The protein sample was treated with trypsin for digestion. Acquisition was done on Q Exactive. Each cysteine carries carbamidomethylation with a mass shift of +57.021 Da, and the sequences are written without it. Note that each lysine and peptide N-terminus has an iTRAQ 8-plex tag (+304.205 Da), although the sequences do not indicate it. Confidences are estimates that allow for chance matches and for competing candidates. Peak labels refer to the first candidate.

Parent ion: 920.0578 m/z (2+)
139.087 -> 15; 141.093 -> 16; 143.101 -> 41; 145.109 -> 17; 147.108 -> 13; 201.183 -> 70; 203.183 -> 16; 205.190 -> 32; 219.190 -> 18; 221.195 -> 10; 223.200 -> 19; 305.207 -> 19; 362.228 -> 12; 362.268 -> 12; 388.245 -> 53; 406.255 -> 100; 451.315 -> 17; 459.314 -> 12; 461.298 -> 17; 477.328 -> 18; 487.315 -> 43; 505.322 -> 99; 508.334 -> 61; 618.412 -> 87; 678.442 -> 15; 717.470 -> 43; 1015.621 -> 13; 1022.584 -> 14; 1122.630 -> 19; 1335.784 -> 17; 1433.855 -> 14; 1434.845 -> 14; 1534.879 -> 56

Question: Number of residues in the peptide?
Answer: 13 residues.

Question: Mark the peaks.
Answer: 451.315: y1, 508.334: y2, 678.442: y4, 1122.630: y9, 1433.855: y12, 406.255: b1, 505.322: b2, 618.412: b3, 717.470: b4, 487.315: b2-H2O, 477.328: a2, 305.207: whole tag

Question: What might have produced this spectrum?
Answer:
1) TVIVTGANTGIGK [0.99]

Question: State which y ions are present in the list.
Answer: y1, y2, y4, y9 and y12.